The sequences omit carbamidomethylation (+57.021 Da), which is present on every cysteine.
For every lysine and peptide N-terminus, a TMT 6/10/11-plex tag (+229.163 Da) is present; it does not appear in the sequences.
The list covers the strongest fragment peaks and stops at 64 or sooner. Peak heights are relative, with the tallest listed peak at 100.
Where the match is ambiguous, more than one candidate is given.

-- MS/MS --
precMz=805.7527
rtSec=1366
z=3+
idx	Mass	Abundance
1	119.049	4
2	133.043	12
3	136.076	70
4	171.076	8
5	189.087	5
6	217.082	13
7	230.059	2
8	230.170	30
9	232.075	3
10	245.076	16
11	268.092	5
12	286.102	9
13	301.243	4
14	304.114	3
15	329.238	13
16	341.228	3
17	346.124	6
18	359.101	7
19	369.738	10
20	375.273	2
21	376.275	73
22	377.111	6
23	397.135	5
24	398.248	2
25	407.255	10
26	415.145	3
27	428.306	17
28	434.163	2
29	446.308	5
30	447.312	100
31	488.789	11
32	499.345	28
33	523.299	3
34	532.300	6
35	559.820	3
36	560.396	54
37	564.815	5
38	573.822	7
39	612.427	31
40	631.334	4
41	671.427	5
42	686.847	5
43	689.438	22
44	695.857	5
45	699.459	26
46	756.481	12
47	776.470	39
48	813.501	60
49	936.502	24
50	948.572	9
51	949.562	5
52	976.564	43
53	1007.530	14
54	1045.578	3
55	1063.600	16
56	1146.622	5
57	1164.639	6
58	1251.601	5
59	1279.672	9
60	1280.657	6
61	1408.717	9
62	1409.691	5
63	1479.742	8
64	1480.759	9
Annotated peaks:
376.275	y1
447.312	y2
560.396	y3
689.438	y4
776.470	y5
936.502	y6
1007.530	y7
1251.601	y9
329.238	b1
428.306	b2
499.345	b3
612.427	b4
699.459	b5
756.481	b6
813.501	b7
976.564	b8
1063.600	b9
1164.639	b10
1279.672	b11
1408.717	b12
1479.742	b13
671.427	y4-H2O
1045.578	b9-H2O
301.243	a1
948.572	a8
171.076	int(ST-H2O)
189.087	int(ST)
217.082	int(TD)
232.075	int(AC)
245.076	int(DE)
286.102	int(STD-H2O)
304.114	int(STD)
346.124	int(TDE)
359.101	int(CSE-H2O)
377.111	int(CSE)
133.043	immonium C(cam)
136.076	immonium Y
230.170	intact tag
Assignment: VVALSGGYSTDEACSELAK
Match confidence: very strong
Elemental formula: C98[13C]8H173N23[15N]2O36S
Calculated monoisotopic mass: 2414.2405 Da
Share of listed intensity explained: 86%
Bond coverage: 18 of 18
Organism: Qipengyuania flava
Neutral mass: 2414.236 Da

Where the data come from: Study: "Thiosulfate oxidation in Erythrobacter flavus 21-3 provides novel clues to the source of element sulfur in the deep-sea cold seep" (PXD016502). The biological source of the sample is Qipengyuania flava. Sample conditions: strain: 21-3; genome: CP032228; material: cells; genotype: wild type; medium: 2216E marine broth in artificial seawater. Digest: trypsin. Recorded with HCD fragmentation (instrument: Q Exactive Plus).